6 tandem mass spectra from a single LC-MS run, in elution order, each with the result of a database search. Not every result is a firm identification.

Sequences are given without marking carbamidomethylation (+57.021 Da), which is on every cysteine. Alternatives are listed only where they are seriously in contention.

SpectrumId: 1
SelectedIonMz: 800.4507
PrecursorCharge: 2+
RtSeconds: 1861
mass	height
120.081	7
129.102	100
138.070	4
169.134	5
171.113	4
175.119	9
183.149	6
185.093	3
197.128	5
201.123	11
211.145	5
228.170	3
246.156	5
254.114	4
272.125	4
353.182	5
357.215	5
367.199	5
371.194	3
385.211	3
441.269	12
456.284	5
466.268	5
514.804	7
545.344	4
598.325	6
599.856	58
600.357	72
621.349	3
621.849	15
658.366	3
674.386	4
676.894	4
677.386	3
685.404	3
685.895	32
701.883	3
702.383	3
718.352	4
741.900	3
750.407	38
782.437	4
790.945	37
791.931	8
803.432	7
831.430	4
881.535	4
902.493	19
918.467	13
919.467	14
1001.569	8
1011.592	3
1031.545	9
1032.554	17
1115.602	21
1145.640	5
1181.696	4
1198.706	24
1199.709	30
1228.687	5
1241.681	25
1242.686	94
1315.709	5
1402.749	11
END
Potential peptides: {"PVSSRPMTNRGKLR with an M+1 precursor": "40%"}
Ions assigned:
790.945	prec-H2O++
1402.749	y12
175.119	y1
1315.709	y11
169.134	a2
197.128	b2
1228.687	y10
353.182	b4-H2O
456.284	y4-NH3
702.383	y12++ M+1
371.194	b4
701.883	y12++
658.366	y11++

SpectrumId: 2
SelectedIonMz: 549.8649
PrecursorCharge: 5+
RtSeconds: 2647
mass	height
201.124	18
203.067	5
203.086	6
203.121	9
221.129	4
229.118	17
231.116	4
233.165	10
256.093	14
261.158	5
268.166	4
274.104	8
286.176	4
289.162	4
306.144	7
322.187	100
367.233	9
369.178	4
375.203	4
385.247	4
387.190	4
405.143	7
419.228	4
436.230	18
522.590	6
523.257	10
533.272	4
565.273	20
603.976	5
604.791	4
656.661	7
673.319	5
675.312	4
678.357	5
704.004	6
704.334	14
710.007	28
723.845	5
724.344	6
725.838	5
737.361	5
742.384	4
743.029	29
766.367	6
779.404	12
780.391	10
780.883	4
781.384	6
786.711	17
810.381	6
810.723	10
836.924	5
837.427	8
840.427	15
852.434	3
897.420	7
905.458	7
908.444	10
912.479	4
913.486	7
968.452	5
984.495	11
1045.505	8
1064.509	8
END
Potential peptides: {"IDSAMVCGTHLITHYHETLEFNR with an M+1 precursor": "99%"}
Explained intensity: 57% | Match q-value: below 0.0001
Ions assigned:
743.029	y18+++
710.007	y17+++
565.273	y4
436.230	y3
201.124	a2
786.711	y19+++
229.118	b2
256.093	int(DSA-H2O)
779.404	y6
984.495	y16++
810.723	y20+++ M+1
523.257	y8++
780.391	y12++
908.444	y7
203.121	int(MV-CO)
837.427	y13++ M+1
1064.509	y17++
274.104	int(DSA)
1045.505	y8
656.661	y16+++
905.458	y14++
405.143	int(DSAM)
203.086	int(AM)
810.381	y20+++
724.344	y11++ M+1
678.357	y5
203.067	int(DS)
723.845	y11++
836.924	y13++
673.319	y10++
603.976	y14+++
369.178	b4-H2O
231.116	int(MV)
289.162	y2
604.791	y9++
387.190	b4

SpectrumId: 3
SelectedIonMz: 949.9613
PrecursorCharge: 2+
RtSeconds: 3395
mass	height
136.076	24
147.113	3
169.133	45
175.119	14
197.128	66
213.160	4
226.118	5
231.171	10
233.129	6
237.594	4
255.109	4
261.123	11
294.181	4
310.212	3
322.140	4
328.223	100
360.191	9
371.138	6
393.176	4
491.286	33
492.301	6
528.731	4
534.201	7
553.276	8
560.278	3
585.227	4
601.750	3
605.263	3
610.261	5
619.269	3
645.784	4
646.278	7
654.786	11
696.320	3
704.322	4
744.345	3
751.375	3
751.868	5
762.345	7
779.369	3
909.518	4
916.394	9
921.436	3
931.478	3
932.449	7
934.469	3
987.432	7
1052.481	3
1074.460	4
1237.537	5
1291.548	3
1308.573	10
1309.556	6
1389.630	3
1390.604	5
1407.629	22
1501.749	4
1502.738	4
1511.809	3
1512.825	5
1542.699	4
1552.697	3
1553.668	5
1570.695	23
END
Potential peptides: {"NKDNQCGVASYAVYPVL with an M+1 precursor": "99%"}
Explained intensity: 78% | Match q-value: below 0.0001
Ions assigned:
328.223	y3
197.128	int(PV)
169.133	int(PV-CO)
491.286	y4
136.076	Imm-Y
1570.695	b14
1407.629	b13
261.123	int(YP)
654.786	b12++
231.171	y2
1308.573	b12
360.191	int(VYP)
916.394	b8
987.432	b9
646.278	b12-NH3++
233.129	int(YP-CO)
610.261	b11-H2O++
1237.537	b11
1390.604	b13-NH3
1553.668	b14-NH3
226.118	b2-NH3
1074.460	b10
322.140	int(ASY)
528.731	b10-H2O++
213.160	y2-H2O
645.784	b12-H2O++
704.322	b13++
393.176	int(ASYA)
1542.699	a14
1291.548	b12-NH3
619.269	b11++
310.212	y3-H2O
1389.630	b13-H2O
1552.697	b14-H2O

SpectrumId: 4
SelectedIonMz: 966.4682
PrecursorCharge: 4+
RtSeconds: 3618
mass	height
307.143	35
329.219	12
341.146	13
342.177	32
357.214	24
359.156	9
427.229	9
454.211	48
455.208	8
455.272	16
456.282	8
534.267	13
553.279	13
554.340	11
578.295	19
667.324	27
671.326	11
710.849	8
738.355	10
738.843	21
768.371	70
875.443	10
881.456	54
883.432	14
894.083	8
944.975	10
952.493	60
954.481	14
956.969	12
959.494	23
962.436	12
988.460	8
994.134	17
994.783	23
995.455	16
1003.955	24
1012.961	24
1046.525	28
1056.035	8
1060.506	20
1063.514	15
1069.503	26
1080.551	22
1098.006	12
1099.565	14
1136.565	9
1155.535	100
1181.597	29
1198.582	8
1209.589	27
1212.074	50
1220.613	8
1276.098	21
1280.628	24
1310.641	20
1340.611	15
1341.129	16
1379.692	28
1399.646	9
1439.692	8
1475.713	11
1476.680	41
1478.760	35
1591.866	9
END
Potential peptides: {"VNVNPHDVTYMEAHGTGTTIGDIQETQAITNVFCK with an M+2 precursor": "90%"}
Explained intensity: 57% | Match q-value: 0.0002
Ions assigned:
1155.535	b22++
768.371	y6
952.493	y8
881.456	y7
1212.074	b23++
454.211	y3
307.143	y2
1181.597	y10
667.324	y5
1069.503	b20++
1003.955	b19-H2O++
1012.961	b19++
1080.551	y9
1276.098	b24++
1060.506	b20-H2O++
1310.641	y11
994.134	b28+++
1063.514	y9-NH3
1340.611	b25++
341.146	int(QET-H2O)
553.279	y4
962.436	b18++
1098.006	b21++
875.443	b8
359.156	int(QET)
427.229	b4
710.849	y12-H2O++
894.083	b25+++

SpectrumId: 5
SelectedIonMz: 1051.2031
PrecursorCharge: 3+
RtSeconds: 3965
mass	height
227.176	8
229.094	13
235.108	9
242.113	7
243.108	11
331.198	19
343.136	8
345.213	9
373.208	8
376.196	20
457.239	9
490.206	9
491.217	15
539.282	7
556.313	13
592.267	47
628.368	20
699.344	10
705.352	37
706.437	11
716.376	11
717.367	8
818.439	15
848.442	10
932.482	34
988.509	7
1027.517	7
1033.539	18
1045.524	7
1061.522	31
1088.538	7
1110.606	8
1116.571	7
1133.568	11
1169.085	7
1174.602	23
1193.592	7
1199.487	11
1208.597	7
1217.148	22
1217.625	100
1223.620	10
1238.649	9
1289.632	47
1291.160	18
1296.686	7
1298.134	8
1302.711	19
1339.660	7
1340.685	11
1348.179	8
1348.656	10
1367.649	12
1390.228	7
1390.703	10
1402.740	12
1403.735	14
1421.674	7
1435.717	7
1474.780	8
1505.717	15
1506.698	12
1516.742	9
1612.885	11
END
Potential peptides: {"TLNQVAISHPAAVTACNLDLENLITDSNR with an M+1 precursor": "99%"}
Explained intensity: 41% | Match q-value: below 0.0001
Ions assigned:
592.267	y5
1289.632	y11
705.352	y6
932.482	y8
1061.522	y9
1174.602	y10
376.196	y3
1302.711	b13
491.217	y4
818.439	y7
1403.735	y12 M+1
556.313	b5
1402.740	y12
1223.620	b23++
1516.742	y13
457.239	b4
1474.780	b15
1298.134	y24++
1045.524	b20++
539.282	b5-NH3

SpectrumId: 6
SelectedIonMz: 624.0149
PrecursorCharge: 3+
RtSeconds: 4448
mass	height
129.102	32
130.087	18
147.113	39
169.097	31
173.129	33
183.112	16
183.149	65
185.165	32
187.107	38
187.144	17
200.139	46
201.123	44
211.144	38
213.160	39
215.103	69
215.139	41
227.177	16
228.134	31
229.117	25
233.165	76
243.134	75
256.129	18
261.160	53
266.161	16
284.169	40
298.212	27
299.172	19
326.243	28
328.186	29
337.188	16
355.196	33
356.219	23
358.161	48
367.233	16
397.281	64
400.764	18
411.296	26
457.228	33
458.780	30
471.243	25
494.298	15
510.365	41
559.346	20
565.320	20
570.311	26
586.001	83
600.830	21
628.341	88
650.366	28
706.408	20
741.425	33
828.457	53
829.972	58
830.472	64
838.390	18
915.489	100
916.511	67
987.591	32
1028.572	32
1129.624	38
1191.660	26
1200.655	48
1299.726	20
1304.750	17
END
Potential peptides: {"VDLEIVATLSSLGSSIHK with an M+1 precursor": "99%"}
Explained intensity: 38% | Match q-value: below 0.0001
Ions assigned:
915.489	y9
628.341	y6
215.103	b2
828.457	y8
358.161	int(DLE)
1200.655	y12
284.169	y2
147.113	y1
187.107	a2
1129.624	y11
741.425	y7
457.228	b4
1028.572	y10
129.102	y1-H2O
328.186	b3
650.366	y13++
570.311	b5
471.243	int(DLEI)
356.219	int(LEI)
600.830	y12++
1299.726	y13
130.087	y1-NH3
266.161	y2-H2O

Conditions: Biological source: Psylliodes chrysocephalus. Conditions of this sample: material: whole body, adult females (pool of 4). Peptides were generated by digestion with trypsin. Fragmentation by HCD; spectra measured on Q Exactive.